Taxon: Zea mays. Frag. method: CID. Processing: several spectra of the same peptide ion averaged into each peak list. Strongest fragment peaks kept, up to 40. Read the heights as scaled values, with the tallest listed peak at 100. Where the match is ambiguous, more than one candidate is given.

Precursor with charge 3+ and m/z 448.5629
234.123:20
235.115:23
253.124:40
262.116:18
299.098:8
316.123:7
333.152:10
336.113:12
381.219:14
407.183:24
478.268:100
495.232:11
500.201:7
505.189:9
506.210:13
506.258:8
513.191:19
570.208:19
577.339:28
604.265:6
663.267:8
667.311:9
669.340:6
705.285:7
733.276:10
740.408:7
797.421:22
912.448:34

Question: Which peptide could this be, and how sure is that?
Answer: NFAVDGYVPKPH
Estimated confidence: confident

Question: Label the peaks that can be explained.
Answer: 234.12 -> a2, 235.12 -> y2-H2O, 253.12 -> y2, 262.12 -> b2, 316.12 -> b3-NH3, 333.15 -> b3, 336.11 -> internal DGY, 381.22 -> y3, 478.27 -> y4, 506.26 -> y9 2+, 577.34 -> y5, 604.27 -> b6, 740.41 -> y6, 797.42 -> y7, 912.45 -> y8

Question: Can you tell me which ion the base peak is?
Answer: m/z 478.268 is assigned as y4, that is, the last 4 residues (PKPH), charge 1+.